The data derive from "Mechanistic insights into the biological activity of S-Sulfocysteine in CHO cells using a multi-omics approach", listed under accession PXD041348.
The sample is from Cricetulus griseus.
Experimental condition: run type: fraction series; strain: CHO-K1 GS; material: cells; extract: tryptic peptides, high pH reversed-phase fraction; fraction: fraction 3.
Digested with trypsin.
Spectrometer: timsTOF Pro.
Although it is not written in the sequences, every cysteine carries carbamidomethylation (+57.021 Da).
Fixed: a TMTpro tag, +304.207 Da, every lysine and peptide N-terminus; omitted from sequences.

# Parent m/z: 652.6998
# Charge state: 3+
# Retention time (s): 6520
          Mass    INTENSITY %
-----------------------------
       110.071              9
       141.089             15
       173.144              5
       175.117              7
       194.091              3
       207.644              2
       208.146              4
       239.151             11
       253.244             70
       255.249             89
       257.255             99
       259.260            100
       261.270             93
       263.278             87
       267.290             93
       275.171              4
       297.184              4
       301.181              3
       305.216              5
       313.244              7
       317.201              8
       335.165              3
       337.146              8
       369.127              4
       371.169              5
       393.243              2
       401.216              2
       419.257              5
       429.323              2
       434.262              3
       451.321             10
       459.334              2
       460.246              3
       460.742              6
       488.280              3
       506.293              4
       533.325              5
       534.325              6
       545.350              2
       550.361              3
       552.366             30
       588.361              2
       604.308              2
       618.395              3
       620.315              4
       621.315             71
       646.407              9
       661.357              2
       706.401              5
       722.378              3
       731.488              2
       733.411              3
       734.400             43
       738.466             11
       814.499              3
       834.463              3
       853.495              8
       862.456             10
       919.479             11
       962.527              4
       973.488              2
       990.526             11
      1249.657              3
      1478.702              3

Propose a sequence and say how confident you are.
- NSDIQGALDSVTK (confidence 99%)

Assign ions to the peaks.
621.315	b3
734.400	b4
552.366	y2
738.466	y4
919.479	b6
990.526	b7
862.456	b5
451.321	y1
853.495	y5
419.257	b1
305.216	cleaved tag
706.401	a4
506.293	b2
962.527	a7
834.463	a5
488.280	b2-H2O
973.488	b7-NH3

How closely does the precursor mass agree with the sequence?
Calculation gives m/z 652.7013, hence an error of -2.3 ppm.